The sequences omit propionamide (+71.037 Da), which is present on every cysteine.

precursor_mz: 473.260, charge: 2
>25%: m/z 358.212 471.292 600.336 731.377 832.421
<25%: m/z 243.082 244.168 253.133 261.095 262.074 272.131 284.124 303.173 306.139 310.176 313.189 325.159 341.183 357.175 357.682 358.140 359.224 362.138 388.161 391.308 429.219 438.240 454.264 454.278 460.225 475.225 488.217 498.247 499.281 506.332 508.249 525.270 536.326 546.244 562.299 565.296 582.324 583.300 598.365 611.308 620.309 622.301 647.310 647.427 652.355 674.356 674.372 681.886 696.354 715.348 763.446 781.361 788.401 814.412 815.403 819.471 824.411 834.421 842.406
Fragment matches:
* 244.168 = y2
* 341.183 = y3-NH3
* 357.175 = int. EIN
* 357.682 = y6-NH3²⁺
* 358.212 = y3
* 362.138 = int. TME
* 454.264 = y4-NH3
* 471.292 = y4
* 475.225 = b4
* 488.217 = int. MEIN
* 582.324 = y5-H2O
* 583.300 = y5-NH3
* 600.336 = y5
* 731.377 = y6
* 814.412 = y7-H2O
* 815.403 = y7-NH3
* 832.421 = y7
Plausible peptides:
#1 LTMEINPK, 0.99
PTMs: none; Chemical formula: C41H72N10O13S; Monoisotopic mass: 944.5001 Da; Matched intensity: 65%; Cleavages seen: 6 of 7; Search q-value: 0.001; Source protein: Cytoplasmic dynein 1 heavy chain 1 (DYNC1H1, Q14204); Location: 4126-4133; Measured neutral mass: 944.505 Da; Cleavage: one end was not made by the enzyme

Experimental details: Material from Homo sapiens was analysed. Recorded for this sample: material: cerebral cortex; clinical group: chronic traumatic encephalopathy; extract: sarkosyl-insoluble fraction. The proteins underwent trypsin digestion. Instrument used: timsTOF Pro.